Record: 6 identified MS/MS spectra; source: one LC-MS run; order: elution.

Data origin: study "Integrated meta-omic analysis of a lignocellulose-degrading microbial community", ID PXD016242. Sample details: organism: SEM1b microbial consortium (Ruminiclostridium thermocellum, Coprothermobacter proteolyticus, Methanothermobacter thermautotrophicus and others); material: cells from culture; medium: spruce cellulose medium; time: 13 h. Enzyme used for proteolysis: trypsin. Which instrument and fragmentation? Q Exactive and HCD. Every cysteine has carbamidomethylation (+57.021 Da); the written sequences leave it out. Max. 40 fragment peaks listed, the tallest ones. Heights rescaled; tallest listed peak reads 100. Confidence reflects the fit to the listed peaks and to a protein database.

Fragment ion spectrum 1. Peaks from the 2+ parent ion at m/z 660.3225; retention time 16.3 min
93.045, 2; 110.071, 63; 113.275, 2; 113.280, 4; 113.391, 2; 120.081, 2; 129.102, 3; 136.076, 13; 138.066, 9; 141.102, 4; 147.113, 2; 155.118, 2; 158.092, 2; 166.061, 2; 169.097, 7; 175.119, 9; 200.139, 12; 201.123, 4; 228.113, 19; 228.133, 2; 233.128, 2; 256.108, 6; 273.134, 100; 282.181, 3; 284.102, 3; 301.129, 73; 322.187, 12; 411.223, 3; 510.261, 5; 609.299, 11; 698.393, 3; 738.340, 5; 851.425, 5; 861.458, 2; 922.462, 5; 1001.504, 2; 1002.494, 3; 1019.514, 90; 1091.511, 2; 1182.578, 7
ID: HYPALEGTEFR, probability 99%
Modifications: none
Calculated mass: 1318.6306 Da
From protein: Coenzyme F420H(2) oxidase (fpaA, O27404)
Organism: Methanothermobacter thermautotrophicus
Stretches of unproven order: G7-E9
Peaks accounted for: 110.07 immonium H, 120.08 immonium F, 136.08 immonium Y, 141.10 int. PA-CO, 158.09 y1-NH3, 169.10 int. PA, 175.12 y1, 273.13 a2, 282.18 int. PAL, 301.13 b2, 322.19 y2, 411.22 int. PALE, 510.26 y9++, 609.30 y5, 738.34 y6, 851.43 y7, 922.46 y8, 1001.50 y9-H2O, 1002.49 y9-NH3, 1019.51 y9, 1182.58 y10

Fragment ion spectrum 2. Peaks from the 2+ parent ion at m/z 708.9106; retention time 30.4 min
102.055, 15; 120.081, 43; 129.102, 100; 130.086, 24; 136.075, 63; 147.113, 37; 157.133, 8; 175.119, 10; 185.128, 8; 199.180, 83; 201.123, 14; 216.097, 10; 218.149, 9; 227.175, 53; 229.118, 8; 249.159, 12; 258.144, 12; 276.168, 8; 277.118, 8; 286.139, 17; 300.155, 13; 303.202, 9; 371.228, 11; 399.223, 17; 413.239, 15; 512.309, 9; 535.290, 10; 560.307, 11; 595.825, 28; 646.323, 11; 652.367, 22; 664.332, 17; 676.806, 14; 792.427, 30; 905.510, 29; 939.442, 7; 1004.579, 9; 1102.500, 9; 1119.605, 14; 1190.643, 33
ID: ILADVIKETMGVK, probability 99%
Modifications: none
Calculated mass: 1415.8058 Da
From protein: Aminotransferase, class I (COPRO5265_0556, B5Y814)
Organism: Coprothermobacter proteolyticus
Stretches of unproven order: T9-M10, G11-V12
Peaks accounted for: 102.06 immonium E, 129.10 y1-H2O, 130.09 y1-NH3, 147.11 y1, 157.13 int. LA-CO, 185.13 int. LA, 199.18 a2, 227.18 b2, 258.14 int. KE, 286.14 int. ADV, 300.16 int. LAD, 303.20 y3, 371.23 int. IKE, 399.22 int. LADV, 413.24 b4, 512.31 b5, 535.29 y5, 560.31 y10++, 595.83 y11++, 646.32 y6-H2O, 652.37 y12++, 664.33 y6, 792.43 y7, 905.51 y8, 1004.58 y9, 1119.61 y10, 1190.64 y11

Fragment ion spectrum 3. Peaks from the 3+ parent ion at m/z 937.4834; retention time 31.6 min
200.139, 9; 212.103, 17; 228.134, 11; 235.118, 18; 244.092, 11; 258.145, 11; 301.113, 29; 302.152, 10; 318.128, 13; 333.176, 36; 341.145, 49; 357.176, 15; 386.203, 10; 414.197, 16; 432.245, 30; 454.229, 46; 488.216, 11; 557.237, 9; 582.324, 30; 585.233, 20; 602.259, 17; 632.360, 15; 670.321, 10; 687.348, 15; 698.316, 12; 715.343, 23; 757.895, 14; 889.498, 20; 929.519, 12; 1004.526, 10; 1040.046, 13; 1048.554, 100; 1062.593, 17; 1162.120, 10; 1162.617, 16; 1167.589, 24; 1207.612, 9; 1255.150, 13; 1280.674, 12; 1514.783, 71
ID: MGIGENIPNELKPHLYDSGITVVGEK, probability 90%
Modifications: none
Calculated mass: 2809.4320 Da
From protein: Glucose-1-phosphate adenylyltransferase (glgC, A3DK82)
Organism: Acetivibrio thermocellus
Stretches of unproven order: M1-I3, G4-E5, P8-K12, P13-H14, S18-I20, T21-V22, G24-K26
Peaks accounted for: 200.14 int. NI-CO, 212.10 int. PN, 228.13 int. NI, 235.12 int. PH, 244.09 int. EN, 258.15 y2-H2O, 301.11 int. GEN, 302.15 b3, 333.18 y3, 341.15 int. PNE, 357.18 int. ENI, 414.20 int. IGEN, 432.25 y4, 454.23 int. ENIP, 488.22 b5, 582.32 int. PNELK, 585.23 b6-NH3, 602.26 b6, 632.36 y6, 687.35 a7, 698.32 b7-NH3, 715.34 b7, 757.90 y14++, 889.50 y9, 1004.53 y10, 1040.05 y19-NH3++, 1048.55 y19++, 1162.12 y21++, 1162.62 y21++ isotope, 1167.59 y11, 1255.15 y23++, 1280.67 y12, 1514.78 y14

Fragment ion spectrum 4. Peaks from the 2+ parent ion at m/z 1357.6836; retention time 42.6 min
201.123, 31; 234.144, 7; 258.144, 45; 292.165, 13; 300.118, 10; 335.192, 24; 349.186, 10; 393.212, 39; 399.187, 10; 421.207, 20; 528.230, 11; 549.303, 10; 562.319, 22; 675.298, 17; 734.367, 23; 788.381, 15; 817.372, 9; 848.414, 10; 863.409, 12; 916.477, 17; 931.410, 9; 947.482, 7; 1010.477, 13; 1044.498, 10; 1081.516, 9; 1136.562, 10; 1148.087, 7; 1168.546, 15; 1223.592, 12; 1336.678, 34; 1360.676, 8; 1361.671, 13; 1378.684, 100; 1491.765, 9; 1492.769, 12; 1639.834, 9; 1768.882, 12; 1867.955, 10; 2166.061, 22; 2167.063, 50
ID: TVGYKPSDVEFIPLSAFEGDNITSK, probability 99%
Modifications: none
Calculated mass: 2713.3487 Da
From protein: Elongation factor 1-alpha (tuf, O27132)
Organism: Methanothermobacter thermautotrophicus
Stretches of unproven order: T1-V2, P6-D8, E10-F11, P13-L14, G19-D20, N21-I22, S24-K25
Peaks accounted for: 201.12 b2, 234.14 y2, 258.14 b3, 292.17 int. YK, 300.12 int. PSD, 335.19 y3, 349.19 int. GYK, 393.21 a4, 399.19 int. PSDV, 421.21 b4, 528.23 int. PSDVE, 549.30 b5, 562.32 y5, 675.30 int. PSDVEF, 734.37 y7, 848.41 b8, 863.41 y8, 947.48 b9, 1010.48 y9, 1081.52 y10, 1168.55 y11, 1223.59 b11, 1336.68 b12, 1360.68 y13-H2O, 1361.67 y13-H2O isotope, 1378.68 y13, 1491.77 y14, 1492.77 y14 isotope, 2166.06 y20, 2167.06 y20 isotope

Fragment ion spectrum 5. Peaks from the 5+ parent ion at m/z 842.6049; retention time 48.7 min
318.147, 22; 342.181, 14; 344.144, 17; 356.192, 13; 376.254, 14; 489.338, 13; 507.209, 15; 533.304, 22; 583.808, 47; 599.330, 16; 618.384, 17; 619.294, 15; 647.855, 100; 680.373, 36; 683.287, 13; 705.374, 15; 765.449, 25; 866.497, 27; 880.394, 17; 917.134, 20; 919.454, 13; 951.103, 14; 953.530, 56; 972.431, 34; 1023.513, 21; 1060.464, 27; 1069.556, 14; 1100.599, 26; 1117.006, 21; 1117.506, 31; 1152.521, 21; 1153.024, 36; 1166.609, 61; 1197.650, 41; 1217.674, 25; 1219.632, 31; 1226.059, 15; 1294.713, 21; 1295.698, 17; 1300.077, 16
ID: IGM[+15.9949]M[+15.9949]FALSVDEALHDNFSDRDELFEPPFSTFEITKK, probability 90%
Modifications: oxidation on M3 and oxidation on M4
Calculated mass: 4207.9758 Da
From protein: Succinyl-diaminopimelate desuccinylase (COPRO5265_0246, B5Y767)
Organism: Coprothermobacter proteolyticus
Stretches of unproven order: I1-M3, M4-A6, L7-L23, F24-E25, T34-K36
Peaks accounted for: 318.15 b3, 342.18 int. PPF, 344.14 int. VDE, 376.25 y3, 489.34 y4, 599.33 y10++, 618.38 y5, 619.29 b6-CH4SO, 647.86 y11++, 683.29 b6, 765.45 y6, 866.50 y7, 880.39 b23+++, 953.53 y8, 972.43 b25+++, 1100.60 y9, 1197.65 y10, 1294.71 y11

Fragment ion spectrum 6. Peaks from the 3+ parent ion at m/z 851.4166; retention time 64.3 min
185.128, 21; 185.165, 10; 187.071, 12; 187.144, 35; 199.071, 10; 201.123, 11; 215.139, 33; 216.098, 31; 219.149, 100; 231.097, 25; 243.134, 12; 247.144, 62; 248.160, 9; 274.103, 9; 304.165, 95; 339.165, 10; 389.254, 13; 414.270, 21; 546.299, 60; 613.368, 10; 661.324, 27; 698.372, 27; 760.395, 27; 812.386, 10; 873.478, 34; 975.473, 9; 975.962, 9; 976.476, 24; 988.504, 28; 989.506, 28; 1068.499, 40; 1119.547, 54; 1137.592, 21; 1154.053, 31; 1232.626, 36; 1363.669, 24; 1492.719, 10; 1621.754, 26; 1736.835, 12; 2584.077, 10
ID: VFGIGESQLEEMIMDLVDKQDR, probability 99%
Modifications: none
Calculated mass: 2551.2298 Da
From protein: Putative competence-damage inducible protein (cinA, A3DEA5)
Organism: Acetivibrio thermocellus
Stretches of unproven order: V1-F2, G5-E6, S7-L9, K19-R22
Peaks accounted for: 187.07 int. GE, 215.14 int. LE-CO, 216.10 int. SQ, 219.15 a2, 243.13 int. LE, 247.14 b2, 274.10 int. GES, 304.17 b3, 546.30 y4, 661.32 y5, 760.40 y6, 873.48 y7, 975.47 y16++, 988.50 y8, 989.51 y8 isotope, 1068.50 y18++, 1119.55 y9, 1232.63 y10, 1363.67 y11, 1492.72 y12, 1621.75 y13